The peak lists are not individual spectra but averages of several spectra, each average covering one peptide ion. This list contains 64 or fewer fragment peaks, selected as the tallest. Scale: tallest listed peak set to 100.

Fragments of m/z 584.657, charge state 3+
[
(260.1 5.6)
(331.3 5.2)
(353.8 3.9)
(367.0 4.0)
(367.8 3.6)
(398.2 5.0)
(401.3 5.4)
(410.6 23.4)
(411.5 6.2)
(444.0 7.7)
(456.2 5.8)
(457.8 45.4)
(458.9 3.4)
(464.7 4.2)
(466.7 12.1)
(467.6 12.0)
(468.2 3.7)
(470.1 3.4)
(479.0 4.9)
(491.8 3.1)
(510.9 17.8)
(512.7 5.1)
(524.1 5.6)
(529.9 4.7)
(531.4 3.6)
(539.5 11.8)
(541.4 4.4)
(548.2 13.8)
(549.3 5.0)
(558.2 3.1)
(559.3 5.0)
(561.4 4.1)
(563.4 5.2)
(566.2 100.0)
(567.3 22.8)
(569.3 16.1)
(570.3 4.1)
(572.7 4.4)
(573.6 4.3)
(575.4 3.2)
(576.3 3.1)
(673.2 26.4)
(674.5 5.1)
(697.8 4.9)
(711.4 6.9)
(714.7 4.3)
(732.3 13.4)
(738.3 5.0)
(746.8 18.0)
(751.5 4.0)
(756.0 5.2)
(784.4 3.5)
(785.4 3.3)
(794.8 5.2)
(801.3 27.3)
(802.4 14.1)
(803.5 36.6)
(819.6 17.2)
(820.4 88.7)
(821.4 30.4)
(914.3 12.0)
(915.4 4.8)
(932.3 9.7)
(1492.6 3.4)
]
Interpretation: IENLVYSIFNDLALK
Match confidence: 99%
Runners-up: nothing close
Modified residues: none | Molecular formula: C82H130N18O24 | Protein match: Presequence protease, mitochondrial (cym1, O42908) | Residues whose order the peaks leave open: I1-L4, S7-I8, D11-L12
Identified fragments:
- 260.1: y2
- 331.3: y3
- 410.6: y7 2+ or b7 2+
- 457.8: b8-H2O 2+
- 466.7: b8 2+
- 470.1: b4
- 510.9: y9 2+
- 531.4: b9-H2O 2+
- 559.3: y5
- 569.3: b5
- 570.3: b5 isotope
- 673.2: y6
- 711.4: b12 2+
- 732.3: b6
- 801.3: b7-H2O
- 802.4: b7-H2O isotope
- 803.5: b14 2+
- 819.6: y14 2+ or b7
- 820.4: y7
- 821.4: y7 isotope
- 914.3: b8-H2O
- 915.4: b8-H2O isotope
- 932.3: b8
- 1492.6: b13

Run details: Source species: Schizosaccharomyces pombe. Fragmentation was done with CID. Fragment tolerance: 0.5 m/z.